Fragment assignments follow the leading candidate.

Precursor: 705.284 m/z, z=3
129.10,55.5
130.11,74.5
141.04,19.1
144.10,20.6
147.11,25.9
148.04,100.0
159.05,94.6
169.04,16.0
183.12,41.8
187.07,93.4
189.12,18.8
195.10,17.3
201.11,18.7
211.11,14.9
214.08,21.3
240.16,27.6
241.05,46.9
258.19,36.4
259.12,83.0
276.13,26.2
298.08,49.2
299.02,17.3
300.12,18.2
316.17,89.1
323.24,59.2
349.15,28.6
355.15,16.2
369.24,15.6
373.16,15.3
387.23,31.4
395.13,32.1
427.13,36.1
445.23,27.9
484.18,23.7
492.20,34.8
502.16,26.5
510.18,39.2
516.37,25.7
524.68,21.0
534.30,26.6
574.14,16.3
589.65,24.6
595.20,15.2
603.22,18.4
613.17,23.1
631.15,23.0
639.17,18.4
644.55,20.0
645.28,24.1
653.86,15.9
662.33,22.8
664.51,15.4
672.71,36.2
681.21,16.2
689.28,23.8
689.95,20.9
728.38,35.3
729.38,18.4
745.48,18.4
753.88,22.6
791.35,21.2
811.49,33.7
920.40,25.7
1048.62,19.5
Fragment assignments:
147.11 → y1
276.13 → y2
534.30 → y4
791.35 → y6
920.40 → y7
1048.62 → y8
689.28 → y11++
753.88 → y12++
811.49 → y13++
211.11 → b2
129.10 → y1-H2O
395.13 → b4-H3PO4
510.18 → b5-H3PO4
639.17 → b6-H3PO4
613.17 → b11-H3PO4++
183.12 → a2
524.68 → y8++ or b9-H2O++
662.33 → y5 or b11++
672.71 → precursor-H3PO4+++
Ranking:
  (-18.01)-EVS(+79.97)DDEAEEKEEKEEEK [near certain]
Modifications: dehydration on the N-terminus and phosphorylation on S3; Calculated monoisotopic mass: 2112.8260 Da; Protein: Heat shock protein HSP 90-alpha (Hsp90aa1, P07901); Residues: 229-245; Protein's organism: Mus musculus; Measured neutral mass: 2112.830 Da; Order not fixed by the main ion series: E1-V2, S3-D4, A7-E9, E12-K13

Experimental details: Taxon: Mus musculus. Mass spectrometer used: Orbitrap Fusion Lumos. Fragment masses are of low resolution, good to about 0.5 m/z.